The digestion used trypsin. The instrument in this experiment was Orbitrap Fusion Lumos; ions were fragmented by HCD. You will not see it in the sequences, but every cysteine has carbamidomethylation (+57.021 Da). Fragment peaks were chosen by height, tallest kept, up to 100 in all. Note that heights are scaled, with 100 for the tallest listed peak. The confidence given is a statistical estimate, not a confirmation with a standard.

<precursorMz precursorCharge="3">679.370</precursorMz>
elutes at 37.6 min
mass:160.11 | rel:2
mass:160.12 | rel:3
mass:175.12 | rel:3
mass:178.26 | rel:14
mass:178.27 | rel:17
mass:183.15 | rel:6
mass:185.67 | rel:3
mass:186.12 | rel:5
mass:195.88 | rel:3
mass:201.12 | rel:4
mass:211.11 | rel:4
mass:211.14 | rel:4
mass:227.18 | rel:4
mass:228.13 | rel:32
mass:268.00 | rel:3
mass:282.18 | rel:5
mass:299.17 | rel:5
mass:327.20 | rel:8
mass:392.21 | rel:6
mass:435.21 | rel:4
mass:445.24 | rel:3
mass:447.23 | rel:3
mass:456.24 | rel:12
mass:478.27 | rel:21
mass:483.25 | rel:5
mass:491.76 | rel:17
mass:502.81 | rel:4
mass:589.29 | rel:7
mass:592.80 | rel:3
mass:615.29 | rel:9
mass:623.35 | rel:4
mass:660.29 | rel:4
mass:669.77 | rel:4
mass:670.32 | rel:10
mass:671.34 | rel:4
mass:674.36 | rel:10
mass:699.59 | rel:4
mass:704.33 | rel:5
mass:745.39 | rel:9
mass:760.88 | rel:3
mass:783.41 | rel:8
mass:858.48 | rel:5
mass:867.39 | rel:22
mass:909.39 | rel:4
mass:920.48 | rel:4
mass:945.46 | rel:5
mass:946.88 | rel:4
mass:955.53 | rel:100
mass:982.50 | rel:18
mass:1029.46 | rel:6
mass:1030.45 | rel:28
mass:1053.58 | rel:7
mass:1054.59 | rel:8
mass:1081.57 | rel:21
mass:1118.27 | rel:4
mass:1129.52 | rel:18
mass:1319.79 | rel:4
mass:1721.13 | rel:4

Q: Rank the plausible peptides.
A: QRQEQIQAVPLANSQAVR
Conf.: confident

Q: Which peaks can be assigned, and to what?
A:
y1	175.12
PL-CO internal	183.15
PL internal	211.14
PLA internal	282.18
QAV internal	299.17
b6++	392.21
b7-H2O++	447.23
b7++	456.24
y9++	478.27
b8-NH3++	483.25
b8++	491.76
b5	670.32
y6	674.36
y7	745.39
b6	783.41
y8	858.48
y9	955.53
b8	982.50
a9	1053.58
y10	1054.59
b9	1081.57